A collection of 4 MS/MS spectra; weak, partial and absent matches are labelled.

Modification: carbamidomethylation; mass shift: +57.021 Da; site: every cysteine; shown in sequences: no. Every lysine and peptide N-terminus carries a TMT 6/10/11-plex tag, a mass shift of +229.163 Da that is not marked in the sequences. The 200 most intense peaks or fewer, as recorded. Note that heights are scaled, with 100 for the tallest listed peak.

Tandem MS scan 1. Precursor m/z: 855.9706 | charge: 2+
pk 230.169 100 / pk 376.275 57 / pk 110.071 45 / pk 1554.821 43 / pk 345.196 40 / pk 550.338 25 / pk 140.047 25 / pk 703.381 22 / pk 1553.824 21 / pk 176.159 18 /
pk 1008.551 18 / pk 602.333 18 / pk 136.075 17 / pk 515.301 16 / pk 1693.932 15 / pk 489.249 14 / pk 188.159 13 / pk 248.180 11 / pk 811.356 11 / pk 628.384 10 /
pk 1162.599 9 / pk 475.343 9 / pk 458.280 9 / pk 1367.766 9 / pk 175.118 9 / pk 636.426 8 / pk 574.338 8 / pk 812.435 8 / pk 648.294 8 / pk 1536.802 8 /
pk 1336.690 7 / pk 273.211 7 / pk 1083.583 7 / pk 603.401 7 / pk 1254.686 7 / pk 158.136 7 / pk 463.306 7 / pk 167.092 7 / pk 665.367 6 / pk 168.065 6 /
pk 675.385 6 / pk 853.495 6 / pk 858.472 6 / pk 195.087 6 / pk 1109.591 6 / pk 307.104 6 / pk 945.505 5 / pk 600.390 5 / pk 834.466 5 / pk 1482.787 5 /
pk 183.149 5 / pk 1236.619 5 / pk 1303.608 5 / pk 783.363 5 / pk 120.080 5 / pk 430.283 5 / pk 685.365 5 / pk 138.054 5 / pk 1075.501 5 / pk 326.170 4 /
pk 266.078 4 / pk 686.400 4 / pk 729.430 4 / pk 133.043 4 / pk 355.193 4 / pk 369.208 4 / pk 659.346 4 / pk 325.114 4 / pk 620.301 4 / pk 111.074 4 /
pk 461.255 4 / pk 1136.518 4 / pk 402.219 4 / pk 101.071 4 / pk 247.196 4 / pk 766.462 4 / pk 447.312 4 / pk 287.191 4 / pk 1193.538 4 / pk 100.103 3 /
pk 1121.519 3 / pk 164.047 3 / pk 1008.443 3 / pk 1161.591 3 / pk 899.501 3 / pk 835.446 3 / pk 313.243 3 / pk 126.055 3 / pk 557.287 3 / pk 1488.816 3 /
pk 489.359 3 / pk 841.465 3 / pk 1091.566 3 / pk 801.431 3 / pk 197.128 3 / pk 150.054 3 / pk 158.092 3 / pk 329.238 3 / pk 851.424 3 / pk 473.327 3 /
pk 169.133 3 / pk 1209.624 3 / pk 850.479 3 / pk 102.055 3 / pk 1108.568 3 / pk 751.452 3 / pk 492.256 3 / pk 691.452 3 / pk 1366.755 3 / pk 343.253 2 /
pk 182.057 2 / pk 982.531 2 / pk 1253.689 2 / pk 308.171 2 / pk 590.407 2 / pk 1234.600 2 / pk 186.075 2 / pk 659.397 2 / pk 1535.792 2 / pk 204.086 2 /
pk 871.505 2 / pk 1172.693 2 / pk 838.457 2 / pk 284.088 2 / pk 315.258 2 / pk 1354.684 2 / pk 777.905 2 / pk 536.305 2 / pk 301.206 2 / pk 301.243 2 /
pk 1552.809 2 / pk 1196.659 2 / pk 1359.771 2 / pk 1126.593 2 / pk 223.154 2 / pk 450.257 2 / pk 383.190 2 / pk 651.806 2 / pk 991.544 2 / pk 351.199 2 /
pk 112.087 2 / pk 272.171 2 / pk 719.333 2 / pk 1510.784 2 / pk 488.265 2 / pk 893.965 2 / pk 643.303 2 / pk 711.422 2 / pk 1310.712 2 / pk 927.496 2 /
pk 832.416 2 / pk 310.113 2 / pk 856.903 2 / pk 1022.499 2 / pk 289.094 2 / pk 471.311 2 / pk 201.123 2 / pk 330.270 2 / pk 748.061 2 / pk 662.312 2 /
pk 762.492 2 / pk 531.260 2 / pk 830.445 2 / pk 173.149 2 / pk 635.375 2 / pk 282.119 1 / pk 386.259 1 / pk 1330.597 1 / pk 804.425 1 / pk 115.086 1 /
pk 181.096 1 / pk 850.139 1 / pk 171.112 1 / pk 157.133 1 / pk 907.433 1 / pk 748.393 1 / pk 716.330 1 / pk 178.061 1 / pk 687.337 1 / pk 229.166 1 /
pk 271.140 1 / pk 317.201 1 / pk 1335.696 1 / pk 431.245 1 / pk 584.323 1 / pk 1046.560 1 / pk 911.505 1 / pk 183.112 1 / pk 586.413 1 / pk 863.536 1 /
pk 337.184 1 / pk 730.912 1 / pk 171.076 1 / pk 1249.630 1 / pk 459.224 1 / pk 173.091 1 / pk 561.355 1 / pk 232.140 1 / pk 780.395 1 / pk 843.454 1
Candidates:
1) DGSLTPVFDSSK: 99%
Chemical formula: C70[13C]8H125N15[15N]2O25
Bonds covered: 11 of 11
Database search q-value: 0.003
Fragment matches: 120.080 immonium F, 230.169 intact tag, 317.201 a1, 345.196 b1, 376.275 y1, 402.219 b2, 459.224 internal-PVFD, 461.255 a3, 463.306 y2, 489.249 b3, 550.338 y3, 574.338 a4, 584.323 b4-18, 602.333 b4, 665.367 y4, 675.385 a5, 685.365 b5-18, 703.381 b5, 812.435 y5, 871.505 a7, 899.501 b7, 911.505 y6, 1008.551 y7, 1046.560 b8, 1109.591 y8, 1161.591 b9

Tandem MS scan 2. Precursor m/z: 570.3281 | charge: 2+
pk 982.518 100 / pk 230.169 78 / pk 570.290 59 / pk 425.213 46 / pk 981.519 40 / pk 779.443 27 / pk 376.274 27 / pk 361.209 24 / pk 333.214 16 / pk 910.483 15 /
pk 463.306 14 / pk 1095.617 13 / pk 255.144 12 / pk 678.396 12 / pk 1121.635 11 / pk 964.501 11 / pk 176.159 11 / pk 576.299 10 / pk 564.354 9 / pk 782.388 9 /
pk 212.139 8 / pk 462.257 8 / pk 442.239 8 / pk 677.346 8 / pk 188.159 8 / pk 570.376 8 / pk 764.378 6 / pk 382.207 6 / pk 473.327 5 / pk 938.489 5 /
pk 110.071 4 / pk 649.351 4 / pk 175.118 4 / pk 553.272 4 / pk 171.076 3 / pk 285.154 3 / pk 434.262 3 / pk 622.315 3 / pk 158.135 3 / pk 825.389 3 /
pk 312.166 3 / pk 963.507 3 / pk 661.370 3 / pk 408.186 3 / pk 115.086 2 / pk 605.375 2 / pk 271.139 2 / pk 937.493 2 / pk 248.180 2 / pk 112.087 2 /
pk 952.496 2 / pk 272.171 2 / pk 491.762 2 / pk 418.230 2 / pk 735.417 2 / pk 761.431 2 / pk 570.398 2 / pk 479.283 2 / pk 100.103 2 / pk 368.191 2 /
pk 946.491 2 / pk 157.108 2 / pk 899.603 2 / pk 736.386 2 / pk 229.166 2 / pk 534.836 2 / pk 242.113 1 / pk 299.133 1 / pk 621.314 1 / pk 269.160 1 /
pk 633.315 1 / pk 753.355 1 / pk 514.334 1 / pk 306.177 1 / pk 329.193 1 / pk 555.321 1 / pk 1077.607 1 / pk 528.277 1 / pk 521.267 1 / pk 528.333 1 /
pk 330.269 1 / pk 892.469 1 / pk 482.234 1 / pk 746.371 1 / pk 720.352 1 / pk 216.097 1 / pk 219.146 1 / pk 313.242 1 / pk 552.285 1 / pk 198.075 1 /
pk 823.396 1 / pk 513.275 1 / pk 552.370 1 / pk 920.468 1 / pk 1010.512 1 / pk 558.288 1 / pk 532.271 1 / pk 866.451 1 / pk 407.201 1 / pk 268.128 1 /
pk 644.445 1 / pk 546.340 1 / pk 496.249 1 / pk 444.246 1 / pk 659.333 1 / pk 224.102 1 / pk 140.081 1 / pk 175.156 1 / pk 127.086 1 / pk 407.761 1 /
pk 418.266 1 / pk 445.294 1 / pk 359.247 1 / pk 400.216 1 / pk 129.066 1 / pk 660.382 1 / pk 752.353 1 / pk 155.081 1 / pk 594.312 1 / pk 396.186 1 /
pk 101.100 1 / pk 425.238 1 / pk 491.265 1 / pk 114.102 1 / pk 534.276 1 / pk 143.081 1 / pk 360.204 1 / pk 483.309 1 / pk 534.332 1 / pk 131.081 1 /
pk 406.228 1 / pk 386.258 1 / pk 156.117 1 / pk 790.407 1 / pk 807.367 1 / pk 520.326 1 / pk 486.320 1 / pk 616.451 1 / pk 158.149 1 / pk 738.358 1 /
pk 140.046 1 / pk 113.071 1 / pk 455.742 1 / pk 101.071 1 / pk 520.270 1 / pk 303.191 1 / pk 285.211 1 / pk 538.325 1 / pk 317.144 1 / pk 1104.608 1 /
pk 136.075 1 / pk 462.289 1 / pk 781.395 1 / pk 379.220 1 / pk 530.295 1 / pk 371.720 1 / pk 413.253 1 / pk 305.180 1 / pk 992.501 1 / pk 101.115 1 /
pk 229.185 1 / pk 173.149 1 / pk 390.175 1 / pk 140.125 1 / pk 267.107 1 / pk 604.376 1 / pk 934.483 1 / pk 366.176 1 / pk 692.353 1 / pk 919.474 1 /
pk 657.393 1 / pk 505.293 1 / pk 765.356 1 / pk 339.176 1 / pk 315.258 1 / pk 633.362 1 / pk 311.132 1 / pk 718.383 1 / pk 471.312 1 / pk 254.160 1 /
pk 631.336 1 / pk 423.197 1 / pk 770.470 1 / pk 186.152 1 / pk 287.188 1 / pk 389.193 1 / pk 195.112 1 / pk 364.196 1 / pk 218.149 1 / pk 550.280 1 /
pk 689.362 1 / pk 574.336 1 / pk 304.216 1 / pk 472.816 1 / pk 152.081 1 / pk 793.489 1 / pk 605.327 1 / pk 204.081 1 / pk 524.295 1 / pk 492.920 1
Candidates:
1) MGASTSK: 50%
Fragment matches: 216.097 internal-GAS, 230.169 intact tag, 317.144 internal-GAST, 333.214 a1, 359.247 y1-17, 361.209 b1, 376.274 y1, 400.216 b2-18, 418.230 b2, 445.294 y2-18, 463.306 y2, 546.340 y3-18, 558.288 b4-18, 564.354 y3, 576.299 b4, 649.351 a5, 659.333 b5-18, 677.346 b5, 736.386 a6, 746.371 b6-18, 761.431 y6-18, 764.378 b6, 779.443 y6

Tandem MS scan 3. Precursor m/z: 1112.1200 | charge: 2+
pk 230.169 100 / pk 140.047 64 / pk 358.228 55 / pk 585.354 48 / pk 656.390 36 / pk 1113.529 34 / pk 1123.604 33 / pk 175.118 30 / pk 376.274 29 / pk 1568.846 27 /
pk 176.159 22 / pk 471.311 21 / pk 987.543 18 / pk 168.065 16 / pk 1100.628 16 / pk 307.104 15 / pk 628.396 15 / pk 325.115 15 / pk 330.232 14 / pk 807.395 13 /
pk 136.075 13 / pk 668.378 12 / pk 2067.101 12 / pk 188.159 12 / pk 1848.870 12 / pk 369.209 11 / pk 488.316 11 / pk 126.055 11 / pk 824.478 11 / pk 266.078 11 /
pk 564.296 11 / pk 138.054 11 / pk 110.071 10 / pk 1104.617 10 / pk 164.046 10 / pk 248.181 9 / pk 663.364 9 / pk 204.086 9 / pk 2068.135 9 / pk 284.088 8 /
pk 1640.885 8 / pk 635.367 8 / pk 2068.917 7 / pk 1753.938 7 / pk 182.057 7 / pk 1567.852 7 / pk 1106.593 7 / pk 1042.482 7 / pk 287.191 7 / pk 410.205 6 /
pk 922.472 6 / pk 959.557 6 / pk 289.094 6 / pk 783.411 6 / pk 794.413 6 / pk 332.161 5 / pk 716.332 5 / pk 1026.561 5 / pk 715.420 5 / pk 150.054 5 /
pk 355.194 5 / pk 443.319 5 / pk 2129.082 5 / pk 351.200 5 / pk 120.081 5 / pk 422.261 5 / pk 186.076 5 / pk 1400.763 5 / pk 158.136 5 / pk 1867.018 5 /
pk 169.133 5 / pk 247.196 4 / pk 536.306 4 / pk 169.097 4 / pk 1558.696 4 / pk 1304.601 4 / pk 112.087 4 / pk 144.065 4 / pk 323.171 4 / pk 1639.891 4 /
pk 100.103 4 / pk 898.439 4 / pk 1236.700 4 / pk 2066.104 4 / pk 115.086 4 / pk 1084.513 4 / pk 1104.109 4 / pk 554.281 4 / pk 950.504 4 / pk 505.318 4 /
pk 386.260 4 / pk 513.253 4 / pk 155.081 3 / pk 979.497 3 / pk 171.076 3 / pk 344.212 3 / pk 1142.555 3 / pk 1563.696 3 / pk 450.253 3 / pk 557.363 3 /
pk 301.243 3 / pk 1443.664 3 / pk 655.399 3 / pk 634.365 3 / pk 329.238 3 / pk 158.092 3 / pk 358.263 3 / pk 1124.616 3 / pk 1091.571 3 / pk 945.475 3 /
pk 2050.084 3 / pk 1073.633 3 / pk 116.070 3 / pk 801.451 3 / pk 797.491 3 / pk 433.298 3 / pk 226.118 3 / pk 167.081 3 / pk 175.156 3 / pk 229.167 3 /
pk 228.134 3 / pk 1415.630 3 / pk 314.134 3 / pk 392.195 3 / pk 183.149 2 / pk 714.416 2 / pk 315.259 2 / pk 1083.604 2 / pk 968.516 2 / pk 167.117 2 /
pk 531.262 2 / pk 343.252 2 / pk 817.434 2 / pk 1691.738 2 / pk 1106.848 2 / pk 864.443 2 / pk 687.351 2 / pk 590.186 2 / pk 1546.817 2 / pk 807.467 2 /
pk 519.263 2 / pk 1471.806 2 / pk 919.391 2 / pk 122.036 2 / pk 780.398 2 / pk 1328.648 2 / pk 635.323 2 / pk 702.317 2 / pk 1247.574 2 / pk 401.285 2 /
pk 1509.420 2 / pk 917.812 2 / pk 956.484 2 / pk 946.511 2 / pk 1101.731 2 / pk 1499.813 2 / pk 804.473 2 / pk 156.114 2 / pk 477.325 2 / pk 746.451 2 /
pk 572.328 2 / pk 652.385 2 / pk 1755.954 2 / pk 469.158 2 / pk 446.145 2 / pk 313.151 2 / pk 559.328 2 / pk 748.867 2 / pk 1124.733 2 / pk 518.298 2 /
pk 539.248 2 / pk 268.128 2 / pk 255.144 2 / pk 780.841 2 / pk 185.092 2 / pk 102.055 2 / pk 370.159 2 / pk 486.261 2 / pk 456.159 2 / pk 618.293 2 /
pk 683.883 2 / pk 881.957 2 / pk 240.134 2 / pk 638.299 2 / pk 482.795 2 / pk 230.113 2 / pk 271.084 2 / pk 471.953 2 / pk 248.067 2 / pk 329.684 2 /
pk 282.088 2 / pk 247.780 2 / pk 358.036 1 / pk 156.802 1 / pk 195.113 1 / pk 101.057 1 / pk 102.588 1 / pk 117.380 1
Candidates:
1) QLNAPAYIPPQSPESLLR: 98%
Chemical formula: C98[13C]4H164N25[15N]O29
Bonds covered: 13 of 17
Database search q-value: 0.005
Fragment matches: 102.055 immonium E, 112.087 immonium R-17, 136.075 immonium Y, 158.092 y1-17, 175.118 y1, 230.169 intact tag, 240.134 internal-APA, 313.151 internal-PQS, 314.134 internal-SPE, 323.171 internal-PPQ, 330.232 a1, 332.161 internal-PAY, 358.228 b1, 401.285 y3, 410.205 internal-PPQS, 443.319 a2, 471.311 b2, 488.316 y4, 539.248 internal-PQSPE, 557.363 a3, 585.354 b3, 628.396 a4, 656.390 b4, 714.416 y6, 801.451 y7, 824.478 b6, 987.543 b7, 1026.561 y9, 1083.604 b8-17, 1100.628 b8, 1106.593 y10-17, 1123.604 y10, 1124.616 y10 M+1, 1236.700 y11, 1567.852 y14

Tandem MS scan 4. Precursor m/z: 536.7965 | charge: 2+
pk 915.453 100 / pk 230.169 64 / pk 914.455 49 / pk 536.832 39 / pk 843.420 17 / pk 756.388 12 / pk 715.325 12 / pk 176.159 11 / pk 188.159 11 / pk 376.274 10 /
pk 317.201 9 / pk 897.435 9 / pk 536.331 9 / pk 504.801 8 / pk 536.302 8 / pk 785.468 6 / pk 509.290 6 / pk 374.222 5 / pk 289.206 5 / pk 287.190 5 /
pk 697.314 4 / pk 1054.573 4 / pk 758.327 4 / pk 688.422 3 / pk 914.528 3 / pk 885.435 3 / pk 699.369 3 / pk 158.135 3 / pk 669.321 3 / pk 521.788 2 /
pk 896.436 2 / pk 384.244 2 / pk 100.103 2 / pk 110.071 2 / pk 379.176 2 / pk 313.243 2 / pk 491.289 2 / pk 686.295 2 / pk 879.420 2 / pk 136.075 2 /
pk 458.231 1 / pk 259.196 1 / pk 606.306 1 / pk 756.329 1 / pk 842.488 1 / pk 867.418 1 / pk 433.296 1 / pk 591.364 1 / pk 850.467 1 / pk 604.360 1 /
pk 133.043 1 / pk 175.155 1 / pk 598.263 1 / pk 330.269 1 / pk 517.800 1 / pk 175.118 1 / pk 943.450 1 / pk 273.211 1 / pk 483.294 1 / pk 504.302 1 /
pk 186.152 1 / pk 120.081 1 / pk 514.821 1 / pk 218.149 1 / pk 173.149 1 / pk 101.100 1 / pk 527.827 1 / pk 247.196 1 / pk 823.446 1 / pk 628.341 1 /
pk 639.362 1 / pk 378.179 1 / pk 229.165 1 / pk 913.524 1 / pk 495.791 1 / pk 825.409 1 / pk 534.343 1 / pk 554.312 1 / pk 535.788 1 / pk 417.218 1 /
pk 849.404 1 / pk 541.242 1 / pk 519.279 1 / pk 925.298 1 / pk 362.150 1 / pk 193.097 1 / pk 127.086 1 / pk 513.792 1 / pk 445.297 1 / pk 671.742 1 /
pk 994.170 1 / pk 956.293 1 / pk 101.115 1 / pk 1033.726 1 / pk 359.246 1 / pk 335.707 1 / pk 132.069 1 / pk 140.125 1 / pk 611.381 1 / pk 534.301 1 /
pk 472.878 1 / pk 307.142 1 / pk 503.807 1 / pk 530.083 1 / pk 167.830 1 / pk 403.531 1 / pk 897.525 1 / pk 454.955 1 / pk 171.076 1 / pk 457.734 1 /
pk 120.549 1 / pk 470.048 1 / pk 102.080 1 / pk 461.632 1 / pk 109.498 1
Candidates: unidentified

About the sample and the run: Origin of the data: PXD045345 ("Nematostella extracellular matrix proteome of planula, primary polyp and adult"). Sampled organism(s): Nematostella vectensis. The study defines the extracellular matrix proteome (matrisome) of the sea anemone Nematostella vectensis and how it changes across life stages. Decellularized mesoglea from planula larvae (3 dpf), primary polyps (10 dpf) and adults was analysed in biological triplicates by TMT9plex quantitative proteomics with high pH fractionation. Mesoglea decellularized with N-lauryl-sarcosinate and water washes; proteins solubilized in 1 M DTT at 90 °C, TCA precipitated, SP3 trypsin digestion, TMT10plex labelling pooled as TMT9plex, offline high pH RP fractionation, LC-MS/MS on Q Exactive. Digestion enzyme: trypsin. Tandem mass spectra were obtained on Q Exactive.